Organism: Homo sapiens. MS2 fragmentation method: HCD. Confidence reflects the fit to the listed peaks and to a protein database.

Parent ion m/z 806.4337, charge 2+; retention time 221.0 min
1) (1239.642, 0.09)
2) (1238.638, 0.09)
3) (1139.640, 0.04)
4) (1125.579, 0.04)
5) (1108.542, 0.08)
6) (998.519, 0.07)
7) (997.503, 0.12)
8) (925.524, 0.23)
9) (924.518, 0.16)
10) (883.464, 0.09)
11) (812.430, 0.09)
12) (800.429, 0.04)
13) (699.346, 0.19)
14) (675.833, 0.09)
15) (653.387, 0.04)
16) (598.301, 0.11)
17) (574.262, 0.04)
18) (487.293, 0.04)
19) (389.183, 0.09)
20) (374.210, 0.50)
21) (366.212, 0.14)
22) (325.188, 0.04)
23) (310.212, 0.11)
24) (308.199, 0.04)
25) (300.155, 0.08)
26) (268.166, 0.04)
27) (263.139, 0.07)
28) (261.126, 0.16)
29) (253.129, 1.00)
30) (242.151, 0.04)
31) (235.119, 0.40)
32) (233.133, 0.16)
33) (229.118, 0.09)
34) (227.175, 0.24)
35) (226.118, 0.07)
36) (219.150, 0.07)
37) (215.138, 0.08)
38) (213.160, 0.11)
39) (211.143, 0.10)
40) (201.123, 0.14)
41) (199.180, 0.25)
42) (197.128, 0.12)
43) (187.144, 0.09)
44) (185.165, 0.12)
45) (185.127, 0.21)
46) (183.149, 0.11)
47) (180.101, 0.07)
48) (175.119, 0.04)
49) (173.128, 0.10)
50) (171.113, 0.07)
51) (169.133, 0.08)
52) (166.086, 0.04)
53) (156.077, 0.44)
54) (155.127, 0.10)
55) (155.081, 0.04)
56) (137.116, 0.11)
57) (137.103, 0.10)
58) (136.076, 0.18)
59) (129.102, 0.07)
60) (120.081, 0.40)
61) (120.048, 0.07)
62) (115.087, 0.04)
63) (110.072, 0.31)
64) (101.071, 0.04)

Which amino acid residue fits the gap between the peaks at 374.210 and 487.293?
For a gap of 113.083, the match is leucine or isoleucine (L/I), with residue mass 113.084.

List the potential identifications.
LLM[Oxidation]LQNALTTMLPH
Match confidence: 0.99

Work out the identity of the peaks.
101.07,imm(Q)
110.07,imm(H)
156.08,y1
183.15,int. LP-CO
185.13,int. AL
187.14,int. LT-CO
197.13,int. LT-H2O
199.18,a2
211.14,int. LP
215.14,int. LT
227.18,b2
233.13,int. LM[Oxidation]-CO
235.12,y2-H2O
242.15,int. LQ
253.13,y2
261.13,int. LM[Oxidation]
310.21,b3-CH4SO
366.21,y3
374.21,b3
389.18,int. M[Oxidation]LQ
487.29,b4
598.30,y5
699.35,y6
800.43,b7
812.43,y7
883.46,y8
997.50,y9
1108.54,y10-NH3
1125.58,y10
1238.64,y11
1239.64,y11 M+1